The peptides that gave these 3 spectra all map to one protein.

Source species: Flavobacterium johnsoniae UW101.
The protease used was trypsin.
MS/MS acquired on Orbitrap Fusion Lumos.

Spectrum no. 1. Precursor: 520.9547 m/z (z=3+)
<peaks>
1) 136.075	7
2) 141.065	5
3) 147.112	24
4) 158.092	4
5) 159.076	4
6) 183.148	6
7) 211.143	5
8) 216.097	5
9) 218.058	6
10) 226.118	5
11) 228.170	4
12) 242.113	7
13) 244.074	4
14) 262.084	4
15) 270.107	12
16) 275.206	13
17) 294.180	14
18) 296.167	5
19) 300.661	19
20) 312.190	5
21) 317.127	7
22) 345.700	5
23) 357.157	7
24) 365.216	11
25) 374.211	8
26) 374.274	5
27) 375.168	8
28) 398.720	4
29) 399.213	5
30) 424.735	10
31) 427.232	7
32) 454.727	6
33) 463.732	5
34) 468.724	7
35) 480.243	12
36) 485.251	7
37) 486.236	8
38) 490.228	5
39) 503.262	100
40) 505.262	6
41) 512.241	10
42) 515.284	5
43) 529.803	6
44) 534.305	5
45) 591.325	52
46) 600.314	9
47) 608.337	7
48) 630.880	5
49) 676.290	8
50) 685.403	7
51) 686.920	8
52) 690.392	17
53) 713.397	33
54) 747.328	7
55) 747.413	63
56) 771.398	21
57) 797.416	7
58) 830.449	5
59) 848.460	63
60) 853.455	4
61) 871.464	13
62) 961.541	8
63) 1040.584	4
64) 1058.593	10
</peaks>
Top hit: KC[Carbamidomethyl]TLPLTGVGC[Carbamidomethyl]VKK - secure
Peak assignments: 503.26 (b4), 747.41 (y7), 848.46 (y8), 591.33 (y5), 713.40 (b6), 147.11 (y1), 300.66 (b5²⁺), 690.39 (y6), 294.18 (int(TLP-H2O)), 871.46 (b8), 275.21 (y2), 424.74 (y8²⁺), 1058.59 (y10), 600.31 (b5), 486.24 (b4-NH3), 961.54 (y9), 374.21 (y7²⁺), 375.17 (int(C[Carbamidomethyl]TL)), 797.42 (b7-NH3), 317.13 (int(VGC[Carbamidomethyl])), 685.40 (a6), 427.23 (b8-H2O²⁺), 485.25 (b4-H2O), 357.16 (int(C[Carbamidomethyl]TL-H2O)), 529.80 (y10²⁺), 218.06 (int(GC[Carbamidomethyl])), 183.15 (int(LP-CO)), 534.31 (y4), 374.27 (y3), 515.28 (prec-NH3³⁺), 345.70 (y6²⁺), 211.14 (int(LP)), 830.45 (y8-H2O), 399.21 (b7-NH3²⁺), 141.07 (int(TG-H2O)), 312.19 (int(TLP)), 296.17 (y5²⁺), 159.08 (int(TG)), 262.08 (int(C[Carbamidomethyl]T)), 398.72 (b7-H2O²⁺), 1040.58 (y10-H2O), 244.07 (int(C[Carbamidomethyl]T-H2O)), 228.17 (int(VK)), 853.46 (b8-H2O)

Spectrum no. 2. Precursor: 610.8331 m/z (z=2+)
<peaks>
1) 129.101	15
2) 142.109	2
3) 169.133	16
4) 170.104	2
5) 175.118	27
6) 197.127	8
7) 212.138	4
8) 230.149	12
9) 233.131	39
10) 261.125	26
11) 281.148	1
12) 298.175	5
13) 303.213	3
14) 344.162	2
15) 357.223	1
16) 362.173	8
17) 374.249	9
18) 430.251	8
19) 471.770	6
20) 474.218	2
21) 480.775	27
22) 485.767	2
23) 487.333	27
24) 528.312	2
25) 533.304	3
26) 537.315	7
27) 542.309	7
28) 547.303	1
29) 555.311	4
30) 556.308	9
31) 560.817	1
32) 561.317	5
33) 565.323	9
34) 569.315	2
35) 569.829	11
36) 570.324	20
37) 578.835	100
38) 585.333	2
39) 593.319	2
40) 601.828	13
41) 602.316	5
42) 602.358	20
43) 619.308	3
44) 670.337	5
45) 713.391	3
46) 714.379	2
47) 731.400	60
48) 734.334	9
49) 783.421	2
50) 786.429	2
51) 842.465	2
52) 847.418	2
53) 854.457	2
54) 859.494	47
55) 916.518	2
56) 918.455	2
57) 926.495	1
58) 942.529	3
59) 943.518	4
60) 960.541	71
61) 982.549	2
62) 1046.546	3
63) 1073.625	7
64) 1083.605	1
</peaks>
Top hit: M[Oxidation]LTKEDIAKR - secure
Peak assignments: 578.84 (prec-CH4SO²⁺), 960.54 (y8), 731.40 (y6), 859.49 (y7), 233.13 (a2), 487.33 (y4), 480.78 (y8²⁺), 175.12 (y1), 261.13 (b2), 602.36 (y5), 601.83 (prec-H2O²⁺), 230.15 (int(TK)), 734.33 (b6), 374.25 (y3), 362.17 (b3), 197.13 (b2-CH4SO), 430.25 (y7²⁺), 537.32 (y9²⁺), 1073.63 (y9), 471.77 (y8-H2O²⁺), 670.34 (b6-CH4SO), 298.18 (b3-CH4SO), 602.32 (prec-NH3²⁺), 943.52 (y8-NH3), 555.31 (b5-CH4SO), 212.14 (int(TK-H2O)), 1046.55 (b9), 942.53 (y8-H2O), 303.21 (y2), 619.31 (b5), 713.39 (y6-H2O), 982.55 (b9-CH4SO), 585.33 (y5-NH3), 714.38 (y6-NH3), 918.46 (b8), 842.47 (y7-NH3), 783.42 (b7-CH4SO), 528.31 (y9-H2O²⁺), 854.46 (b8-CH4SO), 847.42 (b7), 344.16 (b3-H2O), 474.22 (int(TKED)), 357.22 (y3-NH3)

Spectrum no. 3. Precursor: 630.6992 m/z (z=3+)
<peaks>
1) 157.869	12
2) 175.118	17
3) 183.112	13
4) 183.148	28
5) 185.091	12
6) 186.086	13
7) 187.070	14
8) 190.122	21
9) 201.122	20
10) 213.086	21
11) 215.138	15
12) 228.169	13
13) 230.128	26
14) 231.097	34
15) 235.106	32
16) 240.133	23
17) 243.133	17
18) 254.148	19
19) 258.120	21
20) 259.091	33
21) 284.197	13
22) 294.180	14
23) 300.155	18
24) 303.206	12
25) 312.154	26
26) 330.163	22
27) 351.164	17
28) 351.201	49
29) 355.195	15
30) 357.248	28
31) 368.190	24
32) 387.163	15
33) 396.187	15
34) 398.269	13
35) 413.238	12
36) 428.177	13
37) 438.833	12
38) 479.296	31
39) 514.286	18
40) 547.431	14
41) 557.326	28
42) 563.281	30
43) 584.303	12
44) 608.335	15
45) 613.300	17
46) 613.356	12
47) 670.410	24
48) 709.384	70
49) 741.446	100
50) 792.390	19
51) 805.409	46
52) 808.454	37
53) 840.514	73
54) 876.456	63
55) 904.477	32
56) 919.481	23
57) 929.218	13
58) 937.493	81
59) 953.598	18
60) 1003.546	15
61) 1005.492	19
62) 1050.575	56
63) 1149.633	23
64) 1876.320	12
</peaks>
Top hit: KVVTELAVLEVTEKGFK - secure
Peak assignments: 741.45 (b7), 937.49 (y8), 840.51 (b8), 709.38 (y6), 1050.58 (y9), 351.20 (y3), 808.45 (y7), 231.10 (int(TE)), 479.30 (y4), 557.33 (b5), 312.15 (int(VTE-H2O)), 670.41 (b6), 919.48 (y8-H2O), 330.16 (int(VTE)), 213.09 (int(TE-H2O)), 201.12 (int(VT)), 953.60 (b9), 243.13 (int(EL)), 215.14 (int(EL-CO)), 355.20 (y6²⁺), 608.34 (y5), 294.18 (y2), 228.17 (b2), 284.20 (int(LAV)), 183.11 (int(VT-H2O)), 413.24 (int(ELAV))

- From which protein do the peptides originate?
  Butyryl-CoA:acetate CoA transferase (Fjoh_0887, A5FLJ6).

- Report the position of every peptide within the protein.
  MLTKEDIAKR (1-10), KCTLPLTGVGCVKK (156-169), KVVTELAVLEVTEKGFK (169-185).

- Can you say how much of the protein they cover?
  Coverage 18% (40/217 residues).